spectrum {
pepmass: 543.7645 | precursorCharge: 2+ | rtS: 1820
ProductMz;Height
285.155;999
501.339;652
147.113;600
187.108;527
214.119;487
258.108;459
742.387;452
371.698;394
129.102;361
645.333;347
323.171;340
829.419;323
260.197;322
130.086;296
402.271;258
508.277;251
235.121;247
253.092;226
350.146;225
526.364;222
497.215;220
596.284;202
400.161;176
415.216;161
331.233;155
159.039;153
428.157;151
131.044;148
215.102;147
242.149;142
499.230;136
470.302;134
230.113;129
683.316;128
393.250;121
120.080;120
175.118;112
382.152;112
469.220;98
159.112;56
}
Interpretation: (+43.01)-DVSPHDFVK, 85%
Elemental formula: C48H71N13O16
Calculated monoisotopic mass: 1085.5142 Da
Bonds covered: 7 of 8
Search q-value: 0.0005
Observed mass: 1085.514 Da
Residues whose order the peaks leave open: F7-V8
Fragment annotation:
mz,ion
147.11,y1
258.11,b2
742.39,y6
371.70,y6^2+
129.10,y1-H2O
645.33,y5
323.17,y5^2+
829.42,y7
130.09,y1-NH3
508.28,y4
350.15,int(PHD)
497.22,int(PHDF)
596.28,int(PHDFV)
400.16,int(HDF)
415.22,y7^2+
159.04,b1
131.04,a1
499.23,int(HDFV)
230.11,a2
393.25,y3
120.08,F immonium

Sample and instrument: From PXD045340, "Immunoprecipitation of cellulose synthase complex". Material from Arabidopsis thaliana was analysed. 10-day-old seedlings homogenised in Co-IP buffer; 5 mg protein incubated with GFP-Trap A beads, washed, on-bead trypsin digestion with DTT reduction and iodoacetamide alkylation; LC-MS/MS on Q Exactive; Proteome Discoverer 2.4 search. The proteins underwent trypsin digestion. Data were collected with HCD fragmentation on Q Exactive.